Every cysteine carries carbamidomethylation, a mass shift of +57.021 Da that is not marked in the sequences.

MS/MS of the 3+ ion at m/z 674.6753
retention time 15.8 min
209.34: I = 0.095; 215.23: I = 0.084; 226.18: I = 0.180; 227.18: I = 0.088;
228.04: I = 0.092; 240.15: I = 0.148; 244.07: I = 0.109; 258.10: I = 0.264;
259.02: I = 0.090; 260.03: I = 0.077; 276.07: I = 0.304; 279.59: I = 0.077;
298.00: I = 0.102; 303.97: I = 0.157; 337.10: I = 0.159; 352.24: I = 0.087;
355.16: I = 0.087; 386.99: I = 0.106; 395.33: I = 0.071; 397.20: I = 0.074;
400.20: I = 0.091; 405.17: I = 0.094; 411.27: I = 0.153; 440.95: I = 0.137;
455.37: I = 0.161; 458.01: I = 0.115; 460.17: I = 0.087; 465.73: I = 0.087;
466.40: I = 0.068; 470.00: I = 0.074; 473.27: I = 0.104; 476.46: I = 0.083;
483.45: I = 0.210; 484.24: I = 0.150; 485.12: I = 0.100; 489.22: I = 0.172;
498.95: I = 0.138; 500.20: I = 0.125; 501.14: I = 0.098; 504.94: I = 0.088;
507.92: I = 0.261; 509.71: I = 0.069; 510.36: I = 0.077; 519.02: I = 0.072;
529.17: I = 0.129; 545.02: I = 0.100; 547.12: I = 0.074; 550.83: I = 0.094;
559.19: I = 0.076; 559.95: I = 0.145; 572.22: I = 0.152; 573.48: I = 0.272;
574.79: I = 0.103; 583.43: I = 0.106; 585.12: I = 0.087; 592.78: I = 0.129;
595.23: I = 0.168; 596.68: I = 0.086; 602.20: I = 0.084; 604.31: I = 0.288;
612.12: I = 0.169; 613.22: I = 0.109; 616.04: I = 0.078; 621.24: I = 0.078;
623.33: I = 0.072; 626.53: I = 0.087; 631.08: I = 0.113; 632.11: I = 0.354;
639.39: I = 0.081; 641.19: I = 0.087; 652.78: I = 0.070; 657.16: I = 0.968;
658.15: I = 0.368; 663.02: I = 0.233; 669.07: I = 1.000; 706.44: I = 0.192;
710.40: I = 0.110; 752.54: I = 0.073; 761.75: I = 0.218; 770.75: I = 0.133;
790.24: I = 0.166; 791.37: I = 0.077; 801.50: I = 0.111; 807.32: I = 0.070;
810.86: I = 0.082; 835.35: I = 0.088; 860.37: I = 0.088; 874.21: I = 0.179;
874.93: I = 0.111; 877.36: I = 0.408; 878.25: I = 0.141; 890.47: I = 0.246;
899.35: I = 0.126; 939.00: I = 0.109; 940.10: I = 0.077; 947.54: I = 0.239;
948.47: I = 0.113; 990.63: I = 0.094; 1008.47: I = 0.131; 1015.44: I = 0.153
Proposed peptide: KPEKEPEAVHSADKAEEK, near certain, 99%
Elemental formula: C86H140N24O32
Calculated monoisotopic mass: 2021.0065 Da
Precursor mass error: -1.2 ppm
Explained intensity: 37%
Bonds covered: 10 of 17
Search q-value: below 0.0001
Source protein: Spore coat protein O (cotO, O31622)
Protein's organism: Bacillus subtilis
Fragment assignments: 669.07: precursor-H2O+++; 657.16: y12++; 877.36: y8; 632.11: y17+++; 276.07: y2; 604.31: y5; 573.48: b10++; 507.92: y9++; 947.54: y17++; 226.18: b2; 874.21: b16++; 790.24: y7; 337.10: b3-H2O or b9+++; 878.25: y8 13C; 1008.47: b9; 592.78: y11++; 405.17: y3; 504.94: b9++; 355.16: b3 or b6++; 791.37: y7 13C

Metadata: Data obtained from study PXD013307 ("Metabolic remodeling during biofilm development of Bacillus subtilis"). In terms of species, the sample is from Bacillus subtilis subsp. subtilis NCIB 3610 = ATCC 6051 = DSM 10. Recorded for this sample: strain: NCIB 3610; material: pellicle biofilm cells; time: 28 h. For digestion, trypsin was used. Method used for fragmentation: HCD. Fragment m/z values are accurate only to about 0.5.